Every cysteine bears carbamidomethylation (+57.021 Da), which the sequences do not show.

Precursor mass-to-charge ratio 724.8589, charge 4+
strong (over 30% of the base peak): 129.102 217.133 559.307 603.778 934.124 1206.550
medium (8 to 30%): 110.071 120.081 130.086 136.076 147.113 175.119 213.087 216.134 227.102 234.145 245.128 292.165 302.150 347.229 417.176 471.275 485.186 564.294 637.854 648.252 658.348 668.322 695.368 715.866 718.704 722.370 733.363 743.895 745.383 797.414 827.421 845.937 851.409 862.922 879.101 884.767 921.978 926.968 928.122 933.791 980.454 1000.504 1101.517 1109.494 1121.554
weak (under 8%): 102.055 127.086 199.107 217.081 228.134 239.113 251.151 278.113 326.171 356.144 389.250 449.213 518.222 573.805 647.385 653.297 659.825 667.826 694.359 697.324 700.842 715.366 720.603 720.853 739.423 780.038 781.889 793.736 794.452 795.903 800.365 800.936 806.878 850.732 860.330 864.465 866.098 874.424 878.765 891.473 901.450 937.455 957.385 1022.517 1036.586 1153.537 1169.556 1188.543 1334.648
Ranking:
1) PFGN[+0.9840]THNKFKLNYKPEEEYPDLSK, fairly confident, 95%
Modified residues: deamidation on N4; Formula: C133H194N32O41; Theoretical neutral mass: 2895.4079 Da; Share of listed intensity explained: 73%; Bond coverage: 18 of 23; Organism: Homo sapiens; Stretches of unproven order: H6-K8, L11-Y13, P20-D21
Ion assignments: 102.055 (Imm-E) | 110.071 (Imm-H) | 120.081 (Imm-F) | 129.102 (y(1)-H2O) | 130.086 (y(1)-NH3) | 136.076 (Imm-Y) | 147.113 (y(1)) | 199.107 (int PE-CO) | 213.087 (int PD) | 216.134 (y(2)-H2O) | 217.081 (int N[+0.9840]T) | 217.133 (a(2)) | 227.102 (int PE) | 228.134 (int LN) | 234.145 (y(2)) | 239.113 (int TH) | 245.128 (b(2)) | 278.113 (int NY) | 292.165 (int YK) | 302.150 (b(3)) | 326.171 (int PDL) | 347.229 (y(3)) | 356.144 (int PEE) | 417.176 (b(4)) | 449.213 (b(8)++) | 485.186 (int PEEE) | 518.222 (b(5)) | 559.307 (y(5)) | 564.294 (b(14)+++) | 603.778 (y(10)++) | 648.252 (int PEEEY) | 667.826 (y(11)++) | 668.322 (y(11)++ iso1) | 720.603 (parent-NH3++++) | 720.853 (parent-NH3++++ iso1) | 722.370 (y(6)) | 780.038 (b(19)+++) | 781.889 (b(13)++) | 793.736 (y(19)+++) | 827.421 (y(20)+++) | 845.937 (b(14)++) | 850.732 (b(21)+++) | 851.409 (y(7)) | 862.922 (y(14)++) | 884.767 (y(22)+++) | 926.968 (y(15)++) | 933.791 (y(23)+++) | 934.124 (y(23)+++ iso1) | 980.454 (y(8)) | 1000.504 (y(16)++) | 1109.494 (y(9)) | 1169.556 (b(19)++) | 1188.543 (y(10)-H2O) | 1206.550 (y(10)) | 1334.648 (y(11))

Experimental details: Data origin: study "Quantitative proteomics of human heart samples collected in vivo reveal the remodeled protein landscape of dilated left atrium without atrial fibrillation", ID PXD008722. Source species: Homo sapiens. Sample conditions: material: right atrium biopsy; clinical group: mitral valve regurgitation; fraction: 11. The peptides result from digestion with trypsin. The fragmentation method was HCD, and the measurements were made on Q Exactive.